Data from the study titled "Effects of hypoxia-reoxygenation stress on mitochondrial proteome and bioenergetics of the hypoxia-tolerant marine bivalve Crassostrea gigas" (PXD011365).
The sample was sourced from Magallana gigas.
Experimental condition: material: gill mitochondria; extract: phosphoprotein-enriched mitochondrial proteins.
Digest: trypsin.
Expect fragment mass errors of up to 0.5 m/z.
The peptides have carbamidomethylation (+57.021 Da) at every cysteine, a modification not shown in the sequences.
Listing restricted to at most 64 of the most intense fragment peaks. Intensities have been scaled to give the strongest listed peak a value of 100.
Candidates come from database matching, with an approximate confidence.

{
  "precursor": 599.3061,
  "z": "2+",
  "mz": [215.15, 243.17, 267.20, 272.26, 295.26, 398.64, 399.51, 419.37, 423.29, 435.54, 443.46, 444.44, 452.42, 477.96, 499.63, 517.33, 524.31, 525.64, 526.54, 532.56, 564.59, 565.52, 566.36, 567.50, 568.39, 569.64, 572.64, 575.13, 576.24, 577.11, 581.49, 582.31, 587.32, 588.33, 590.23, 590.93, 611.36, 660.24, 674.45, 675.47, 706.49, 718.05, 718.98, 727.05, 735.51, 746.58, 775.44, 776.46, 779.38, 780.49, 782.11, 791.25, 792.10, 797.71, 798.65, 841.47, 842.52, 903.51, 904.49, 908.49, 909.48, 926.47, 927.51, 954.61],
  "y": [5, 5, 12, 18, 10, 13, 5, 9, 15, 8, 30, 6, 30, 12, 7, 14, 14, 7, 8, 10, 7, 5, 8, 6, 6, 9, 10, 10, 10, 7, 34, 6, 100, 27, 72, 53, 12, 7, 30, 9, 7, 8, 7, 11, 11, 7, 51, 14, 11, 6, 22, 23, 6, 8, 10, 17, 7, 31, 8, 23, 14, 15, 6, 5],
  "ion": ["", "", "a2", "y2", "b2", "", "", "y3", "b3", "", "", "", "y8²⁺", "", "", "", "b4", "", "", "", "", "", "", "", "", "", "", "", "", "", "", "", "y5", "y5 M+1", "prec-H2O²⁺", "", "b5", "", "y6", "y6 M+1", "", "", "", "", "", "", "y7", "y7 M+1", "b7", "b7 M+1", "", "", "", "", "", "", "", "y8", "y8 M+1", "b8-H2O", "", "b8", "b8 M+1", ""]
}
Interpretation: FFQTSPAFPR (confidence 0.99)
Modifications: none
Monoisotopic mass: 1196.5978 Da
Error: -0.2 ppm
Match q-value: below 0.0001
Protein: Innexin (inx, K1S2N7)
Measured neutral mass: 1196.598 Da